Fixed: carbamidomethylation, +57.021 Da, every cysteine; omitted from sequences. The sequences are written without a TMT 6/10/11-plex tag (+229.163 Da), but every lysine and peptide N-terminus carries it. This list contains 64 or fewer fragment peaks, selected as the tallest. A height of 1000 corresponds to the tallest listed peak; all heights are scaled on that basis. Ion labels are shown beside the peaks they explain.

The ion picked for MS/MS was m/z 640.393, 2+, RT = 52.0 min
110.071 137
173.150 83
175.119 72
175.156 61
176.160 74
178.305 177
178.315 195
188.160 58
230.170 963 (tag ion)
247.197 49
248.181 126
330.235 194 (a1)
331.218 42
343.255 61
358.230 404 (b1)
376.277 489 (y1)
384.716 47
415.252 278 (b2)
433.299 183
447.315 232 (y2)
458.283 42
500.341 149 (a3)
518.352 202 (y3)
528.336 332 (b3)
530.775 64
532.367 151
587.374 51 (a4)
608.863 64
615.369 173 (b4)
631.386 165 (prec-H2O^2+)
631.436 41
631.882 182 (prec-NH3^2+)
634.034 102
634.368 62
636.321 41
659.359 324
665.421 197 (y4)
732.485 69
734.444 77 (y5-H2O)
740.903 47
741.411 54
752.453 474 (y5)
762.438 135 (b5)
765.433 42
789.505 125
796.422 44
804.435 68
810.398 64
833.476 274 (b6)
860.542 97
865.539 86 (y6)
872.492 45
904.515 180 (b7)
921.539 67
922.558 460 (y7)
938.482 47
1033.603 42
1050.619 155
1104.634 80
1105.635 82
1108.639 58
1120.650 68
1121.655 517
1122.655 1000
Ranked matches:
#1 QGISFAAK (confidence 99%)
Formula: C53[13C]8H100N12[15N]2O15 | Explained intensity: 53% | Backbone bonds with an ion: 7 of 7 | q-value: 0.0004 | Neutral mass: 1278.771 Da | Order taken from the database: none

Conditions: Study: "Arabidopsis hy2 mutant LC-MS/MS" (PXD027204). Species sampled: Arabidopsis thaliana. Sample details: strain: Col-4; material: seedlings; genotype: wild type; medium: half-strength Murashige and Skoog, 1% sucrose, agar; fraction: 5. Digestion enzyme: trypsin. MS2 spectra: HCD, acquired on Orbitrap Fusion Lumos.